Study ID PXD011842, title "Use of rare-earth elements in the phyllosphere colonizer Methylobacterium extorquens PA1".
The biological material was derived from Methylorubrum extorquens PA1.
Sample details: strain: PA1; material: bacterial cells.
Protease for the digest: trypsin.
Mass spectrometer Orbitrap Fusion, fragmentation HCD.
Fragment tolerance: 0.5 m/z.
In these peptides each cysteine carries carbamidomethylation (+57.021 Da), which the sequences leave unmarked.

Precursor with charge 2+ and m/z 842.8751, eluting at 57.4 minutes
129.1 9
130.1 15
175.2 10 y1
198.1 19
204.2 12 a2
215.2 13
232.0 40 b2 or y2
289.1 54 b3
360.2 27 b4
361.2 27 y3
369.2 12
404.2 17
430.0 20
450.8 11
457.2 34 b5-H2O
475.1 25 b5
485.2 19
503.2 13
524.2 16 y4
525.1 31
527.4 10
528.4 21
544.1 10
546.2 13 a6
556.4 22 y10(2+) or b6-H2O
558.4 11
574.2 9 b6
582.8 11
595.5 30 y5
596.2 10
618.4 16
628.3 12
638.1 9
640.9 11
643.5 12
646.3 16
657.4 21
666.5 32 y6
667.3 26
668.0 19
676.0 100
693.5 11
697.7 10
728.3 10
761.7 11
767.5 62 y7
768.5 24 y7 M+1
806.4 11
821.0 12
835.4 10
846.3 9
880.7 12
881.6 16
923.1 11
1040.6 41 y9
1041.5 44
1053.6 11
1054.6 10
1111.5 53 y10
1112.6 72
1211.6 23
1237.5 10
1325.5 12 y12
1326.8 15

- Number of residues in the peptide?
  Number of residues: 16.

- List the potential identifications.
  ACGADVACLTAAYEGR (very high)

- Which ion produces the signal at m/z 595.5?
  mz=595.5; ion=y5; description=the last 5 residues (AYEGR), charge 1+